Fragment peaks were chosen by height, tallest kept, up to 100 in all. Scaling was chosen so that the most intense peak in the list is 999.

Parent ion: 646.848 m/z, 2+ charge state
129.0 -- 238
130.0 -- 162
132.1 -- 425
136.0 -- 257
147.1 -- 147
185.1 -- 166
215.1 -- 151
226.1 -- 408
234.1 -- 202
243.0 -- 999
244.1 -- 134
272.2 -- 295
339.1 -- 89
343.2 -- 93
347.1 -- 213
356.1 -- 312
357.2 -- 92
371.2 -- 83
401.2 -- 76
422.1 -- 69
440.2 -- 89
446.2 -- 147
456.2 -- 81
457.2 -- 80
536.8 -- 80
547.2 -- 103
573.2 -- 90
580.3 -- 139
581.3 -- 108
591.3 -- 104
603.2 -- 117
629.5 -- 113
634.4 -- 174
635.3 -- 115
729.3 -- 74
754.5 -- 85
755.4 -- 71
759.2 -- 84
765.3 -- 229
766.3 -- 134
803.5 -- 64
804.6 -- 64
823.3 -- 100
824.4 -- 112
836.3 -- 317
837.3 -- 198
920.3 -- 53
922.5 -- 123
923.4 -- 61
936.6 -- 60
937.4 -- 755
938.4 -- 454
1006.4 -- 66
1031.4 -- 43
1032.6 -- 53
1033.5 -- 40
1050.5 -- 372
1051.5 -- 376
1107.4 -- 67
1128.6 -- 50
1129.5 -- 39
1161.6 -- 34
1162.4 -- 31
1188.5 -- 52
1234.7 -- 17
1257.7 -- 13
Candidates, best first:
  NQLTAMSTVLSK, 99%
Modified residues: none
Calculated mass: 1291.6806 Da
Share of listed intensity explained: 59%
Cleavages seen: 10 of 11
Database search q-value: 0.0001
Assignments:
129.0 → y1-H2O
147.1 → y1
215.1 → a2
226.1 → b2-NH3
234.1 → y2
243.0 → b2
339.1 → b3-NH3
347.1 → y3
356.1 → b3
357.2 → b3 isotope
440.2 → b4-NH3
446.2 → y4
547.2 → y5
634.4 → y6
729.3 → b7-NH3
765.3 → y7
766.3 → y7 isotope
836.3 → y8
837.3 → y8 isotope
920.3 → y9-NH3
937.4 → y9
938.4 → y9 isotope
1031.4 → a10
1032.6 → y10-H2O
1050.5 → y10
1128.6 → b11-H2O
1161.6 → y11-NH3
1162.4 → y11-NH3 isotope

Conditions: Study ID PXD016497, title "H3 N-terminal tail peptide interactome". This sample is of Xenopus laevis origin. Sample conditions: material: egg extract; extract: biotinylated H3.3 N-terminal tail peptide pull-down, streptavidin beads. Enzyme used for proteolysis: trypsin. Instrument and fragmentation method: Orbitrap Fusion, HCD. The fragment scans are low resolution (about ±0.5 m/z).